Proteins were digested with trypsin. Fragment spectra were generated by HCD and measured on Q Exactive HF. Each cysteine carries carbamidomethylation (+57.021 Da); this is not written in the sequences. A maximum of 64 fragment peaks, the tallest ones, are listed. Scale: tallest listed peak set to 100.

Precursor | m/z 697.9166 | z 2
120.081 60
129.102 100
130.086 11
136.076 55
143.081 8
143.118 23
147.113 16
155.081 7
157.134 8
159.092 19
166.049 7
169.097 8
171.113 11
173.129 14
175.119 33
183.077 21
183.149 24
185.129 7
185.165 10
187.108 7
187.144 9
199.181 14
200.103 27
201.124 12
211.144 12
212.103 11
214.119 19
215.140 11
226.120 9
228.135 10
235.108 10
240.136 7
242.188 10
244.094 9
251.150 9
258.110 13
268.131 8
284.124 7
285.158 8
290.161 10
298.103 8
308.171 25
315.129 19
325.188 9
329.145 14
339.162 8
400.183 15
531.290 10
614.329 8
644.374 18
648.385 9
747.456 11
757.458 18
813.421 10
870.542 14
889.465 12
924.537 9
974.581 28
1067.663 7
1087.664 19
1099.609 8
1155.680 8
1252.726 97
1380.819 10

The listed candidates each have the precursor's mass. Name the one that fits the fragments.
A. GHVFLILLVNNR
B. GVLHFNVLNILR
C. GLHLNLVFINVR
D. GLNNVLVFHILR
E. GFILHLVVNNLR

Candidate C. Match counts for b and y ions: 1 for A, 1 for B, 7 for C, 3 for D and 1 for E.

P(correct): 0.99
Annotated peaks:
- 120.081: imm(F)
- 143.118: a2
- 171.113: b2
- 175.119: y1
- 290.161: b3-H2O
- 308.171: b3
- 648.385: b6
- 747.456: b7
- 974.581: y8
- 1087.664: y9